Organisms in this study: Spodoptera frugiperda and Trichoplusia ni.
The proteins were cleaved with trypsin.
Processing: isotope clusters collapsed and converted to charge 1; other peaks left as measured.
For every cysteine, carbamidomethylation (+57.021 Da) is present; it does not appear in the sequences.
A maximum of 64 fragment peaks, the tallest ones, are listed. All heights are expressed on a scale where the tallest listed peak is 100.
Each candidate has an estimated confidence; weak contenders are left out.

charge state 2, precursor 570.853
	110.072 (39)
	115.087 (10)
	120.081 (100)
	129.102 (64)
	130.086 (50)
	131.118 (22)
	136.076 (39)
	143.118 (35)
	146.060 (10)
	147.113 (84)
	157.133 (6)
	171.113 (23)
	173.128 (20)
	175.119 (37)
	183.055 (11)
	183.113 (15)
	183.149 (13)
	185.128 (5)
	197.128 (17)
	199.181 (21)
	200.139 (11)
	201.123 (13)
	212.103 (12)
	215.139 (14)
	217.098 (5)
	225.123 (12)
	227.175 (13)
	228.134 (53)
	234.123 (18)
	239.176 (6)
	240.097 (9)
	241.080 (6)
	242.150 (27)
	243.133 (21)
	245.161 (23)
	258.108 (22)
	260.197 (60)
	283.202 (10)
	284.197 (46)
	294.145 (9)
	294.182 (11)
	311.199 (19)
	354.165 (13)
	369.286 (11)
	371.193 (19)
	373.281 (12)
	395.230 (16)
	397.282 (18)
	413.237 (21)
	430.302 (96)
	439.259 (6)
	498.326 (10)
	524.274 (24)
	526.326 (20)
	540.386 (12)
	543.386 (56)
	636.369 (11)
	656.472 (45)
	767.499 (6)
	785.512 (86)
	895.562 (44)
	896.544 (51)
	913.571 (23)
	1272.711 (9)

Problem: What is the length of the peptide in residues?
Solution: 11 residues in total.

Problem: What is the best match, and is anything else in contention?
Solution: GGLQELIGLIK (confident)

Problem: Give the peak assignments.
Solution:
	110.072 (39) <?>
	115.087 (10) <?>
	120.081 (100) <?>
	129.102 (64) <y1-H2O>
	130.086 (50) <y1-NH3>
	131.118 (22) <?>
	136.076 (39) <?>
	143.118 (35) <internal-GL-CO>
	146.060 (10) <?>
	147.113 (84) <y1>
	157.133 (6) <?>
	171.113 (23) <internal-GL>
	173.128 (20) <?>
	175.119 (37) <?>
	183.055 (11) <?>
	183.113 (15) <?>
	183.149 (13) <?>
	185.128 (5) <?>
	197.128 (17) <?>
	199.181 (21) <internal-LI-CO>
	200.139 (11) <a3>
	201.123 (13) <?>
	212.103 (12) <?>
	215.139 (14) <internal-EL-CO>
	217.098 (5) <?>
	225.123 (12) <internal-EL-H2O>
	227.175 (13) <internal-LI>
	228.134 (53) <b3>
	234.123 (18) <?>
	239.176 (6) <?>
	240.097 (9) <internal-QE-H2O>
	241.080 (6) <?>
	242.150 (27) <internal-LQ>
	243.133 (21) <internal-EL>
	245.161 (23) <?>
	258.108 (22) <internal-QE>
	260.197 (60) <y2>
	283.202 (10) <?>
	284.197 (46) <internal-LIG>
	294.145 (9) <?>
	294.182 (11) <?>
	311.199 (19) <?>
	354.165 (13) <?>
	369.286 (11) <?>
	371.193 (19) <internal-LQE>
	373.281 (12) <y3>
	395.230 (16) <?>
	397.282 (18) <internal-LIGL>
	413.237 (21) <internal-ELIG>
	430.302 (96) <y4>
	439.259 (6) <?>
	498.326 (10) <?>
	524.274 (24) <?>
	526.326 (20) <?>
	540.386 (12) <?>
	543.386 (56) <y5>
	636.369 (11) <?>
	656.472 (45) <y6>
	767.499 (6) <y7-H2O>
	785.512 (86) <y7>
	895.562 (44) <y8-H2O>
	896.544 (51) <y8-NH3>
	913.571 (23) <y8>
	1272.711 (9) <?>

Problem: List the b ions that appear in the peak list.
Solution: b3.